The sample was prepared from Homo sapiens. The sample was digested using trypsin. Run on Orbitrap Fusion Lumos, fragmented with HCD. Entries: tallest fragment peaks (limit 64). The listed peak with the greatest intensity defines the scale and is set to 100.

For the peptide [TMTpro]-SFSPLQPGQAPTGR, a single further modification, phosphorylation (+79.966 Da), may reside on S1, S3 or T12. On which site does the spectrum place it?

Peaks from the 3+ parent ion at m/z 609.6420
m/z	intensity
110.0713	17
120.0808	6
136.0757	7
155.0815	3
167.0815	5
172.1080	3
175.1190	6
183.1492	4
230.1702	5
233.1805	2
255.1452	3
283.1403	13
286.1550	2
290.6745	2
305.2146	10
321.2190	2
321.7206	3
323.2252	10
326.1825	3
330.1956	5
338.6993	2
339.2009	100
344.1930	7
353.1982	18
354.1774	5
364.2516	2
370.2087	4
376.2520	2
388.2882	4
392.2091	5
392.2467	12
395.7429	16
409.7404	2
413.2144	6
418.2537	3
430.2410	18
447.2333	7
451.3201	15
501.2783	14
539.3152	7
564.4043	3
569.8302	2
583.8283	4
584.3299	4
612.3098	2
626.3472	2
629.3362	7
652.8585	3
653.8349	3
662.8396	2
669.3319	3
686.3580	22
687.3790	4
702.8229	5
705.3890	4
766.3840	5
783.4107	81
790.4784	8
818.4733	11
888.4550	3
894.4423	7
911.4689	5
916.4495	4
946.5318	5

site: S3 | peptide: [TMTpro]-SFS[Phospho]PLQPGQAPTGR. With the modification on S3 there is a fit to b1 at 392.2467 and b2 at 539.3152; with it on S1 there is not. S3 fits y4 at 430.2410, y7 at 686.3580 and y8 at 783.4107; the alternative, T12, fails to.

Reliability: firm
Ion assignments:
immonium F 120.0808
PG internal 155.0815
y1 175.1190
QPG internal 283.1403
intact tag 305.2146
PLQ internal 339.2009
PGQA internal 354.1774
a1 364.2516
y8^2 392.2091
b1 392.2467
y4-NH3 413.2144
y4 430.2410
y9-H2O^2 447.2333
y5 501.2783
b2 539.3152
y6-NH3 612.3098
y6 629.3362
y7-NH3 669.3319
y7 686.3580
b4-H3PO4 705.3890
y8-NH3 766.3840
y8 783.4107
b5-H3PO4 818.4733
a5 888.4550
y9-NH3 894.4423
y9 911.4689
b5 916.4495
b6-H3PO4 946.5318